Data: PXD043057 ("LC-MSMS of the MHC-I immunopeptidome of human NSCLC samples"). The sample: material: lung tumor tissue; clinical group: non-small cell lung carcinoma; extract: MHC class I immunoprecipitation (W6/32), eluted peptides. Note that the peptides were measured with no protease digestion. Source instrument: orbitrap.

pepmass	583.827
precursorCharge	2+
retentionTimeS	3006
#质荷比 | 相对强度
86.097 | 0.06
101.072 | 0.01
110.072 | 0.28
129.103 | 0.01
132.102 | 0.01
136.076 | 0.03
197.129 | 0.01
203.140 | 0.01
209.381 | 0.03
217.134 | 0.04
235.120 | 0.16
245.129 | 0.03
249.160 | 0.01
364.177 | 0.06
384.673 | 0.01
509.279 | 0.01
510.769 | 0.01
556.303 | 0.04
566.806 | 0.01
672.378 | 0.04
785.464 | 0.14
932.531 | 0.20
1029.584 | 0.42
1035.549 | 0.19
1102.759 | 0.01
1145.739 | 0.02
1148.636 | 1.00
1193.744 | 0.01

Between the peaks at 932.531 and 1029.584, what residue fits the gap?
For a gap of 97.053, the match is proline (P), with residue mass 97.053.

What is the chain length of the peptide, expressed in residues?
The peptide is 9 residues long.

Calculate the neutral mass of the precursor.
Take the m/z, subtract 1.00728, multiply what remains by 2, and you get 1165.639 Da.

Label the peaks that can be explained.
| m/z | ion |
|---|---|
| 132.102 | y1 |
| 672.378 | y5 |
| 785.464 | y6 |
| 932.531 | y7 |
| 1029.584 | y8 |
| 235.120 | b2 |
| 1035.549 | b8 |
| 364.177 | b3-H2O |
| 217.134 | internal-PF-CO |
| 245.129 | internal-PF |
| 86.097 | imm(L/I) |
| 101.072 | imm(Q) |
| 110.072 | imm(H) |

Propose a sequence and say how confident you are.
HPFLQRQQL
Estimated probability: 99%